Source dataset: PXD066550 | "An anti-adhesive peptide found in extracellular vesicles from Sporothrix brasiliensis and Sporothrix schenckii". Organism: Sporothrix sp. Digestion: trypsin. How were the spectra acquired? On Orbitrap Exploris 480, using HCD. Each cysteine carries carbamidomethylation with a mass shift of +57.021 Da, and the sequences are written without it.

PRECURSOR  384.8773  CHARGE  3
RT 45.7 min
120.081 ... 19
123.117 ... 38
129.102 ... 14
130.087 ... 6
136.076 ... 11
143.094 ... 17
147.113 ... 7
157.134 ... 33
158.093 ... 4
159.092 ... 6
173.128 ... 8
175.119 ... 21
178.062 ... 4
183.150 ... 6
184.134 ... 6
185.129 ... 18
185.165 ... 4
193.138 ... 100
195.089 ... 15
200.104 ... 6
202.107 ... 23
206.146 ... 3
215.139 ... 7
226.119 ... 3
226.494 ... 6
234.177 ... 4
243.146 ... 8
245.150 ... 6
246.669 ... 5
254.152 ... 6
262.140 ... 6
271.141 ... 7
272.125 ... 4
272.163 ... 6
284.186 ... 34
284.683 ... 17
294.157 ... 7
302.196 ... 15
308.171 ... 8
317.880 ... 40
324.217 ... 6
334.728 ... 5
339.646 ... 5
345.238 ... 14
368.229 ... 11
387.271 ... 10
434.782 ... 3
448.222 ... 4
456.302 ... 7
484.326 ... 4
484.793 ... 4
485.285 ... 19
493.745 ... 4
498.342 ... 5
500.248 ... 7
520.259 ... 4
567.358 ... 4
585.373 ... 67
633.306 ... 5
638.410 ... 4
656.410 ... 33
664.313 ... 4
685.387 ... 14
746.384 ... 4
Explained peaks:
147.113	y1 +K
262.140	y2 +D
448.222	y3 +W
633.306	y5 +AN
746.384	y6 +L
308.171	b3 +IGH
129.102	y1-H2O
130.087	y1-NH3
159.092	imm(W)
Suggested sequence: IGHVLANWDK
Posterior probability: 90%
Mods: none
Molecular formula: C53H81N15O14
Share of listed intensity explained: 8%
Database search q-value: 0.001
Protein match: Beta subunit of fatty acid synthetase (FAS1_2, A0ABP0B1J6)
Neutral mass: 1151.610 Da